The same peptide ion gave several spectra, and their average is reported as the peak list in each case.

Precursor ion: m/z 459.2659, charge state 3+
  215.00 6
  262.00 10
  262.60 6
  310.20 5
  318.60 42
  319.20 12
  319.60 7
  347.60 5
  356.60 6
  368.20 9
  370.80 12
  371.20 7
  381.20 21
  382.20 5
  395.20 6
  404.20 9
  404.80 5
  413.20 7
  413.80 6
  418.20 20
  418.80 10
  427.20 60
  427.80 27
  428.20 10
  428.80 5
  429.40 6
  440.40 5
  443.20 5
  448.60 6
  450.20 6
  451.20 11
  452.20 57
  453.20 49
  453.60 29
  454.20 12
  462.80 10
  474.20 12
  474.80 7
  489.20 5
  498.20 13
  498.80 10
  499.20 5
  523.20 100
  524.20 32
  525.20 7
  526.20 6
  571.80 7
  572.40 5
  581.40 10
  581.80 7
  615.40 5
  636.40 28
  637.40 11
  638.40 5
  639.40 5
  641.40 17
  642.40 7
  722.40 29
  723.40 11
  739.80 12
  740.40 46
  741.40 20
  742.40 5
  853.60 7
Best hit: LTLTPDVIAAFSK, confident, 99%
Modifications: none; Molecular formula: C64H106N14O19; Theoretical neutral mass: 1374.7759 Da; Bonds covered: 9 of 12; Residues whose order the peaks leave open: L1-T2, L3-T4, P5-D6
Peaks accounted for: y5 = 523.20, b8^2 = 427.20, y4 = 452.20, b7 = 740.40, y6^2 = 318.60, y5 iso1 = 524.20, b7-H2O = 722.40, y6 = 636.40, y3 = 381.20, b8-H2O^2 = 418.20, b7 iso1 = 741.40, b6 = 641.40, b10^2 = 498.20, y9^2 = 474.20, b7^2 = 370.80, y6 iso1 = 637.40, b7-H2O iso1 = 723.40, b9^2 = 462.80, y11^2 = 581.40, y7^2 = 368.20, b11^2 = 571.80, b8 = 853.60, b6 iso1 = 642.40, y3 iso1 = 382.20, b12^2 = 615.40

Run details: The sample was sourced from Danio rerio. Fragmentation mode: CID. Fragments were measured at unit resolution, so match them within 0.5 m/z.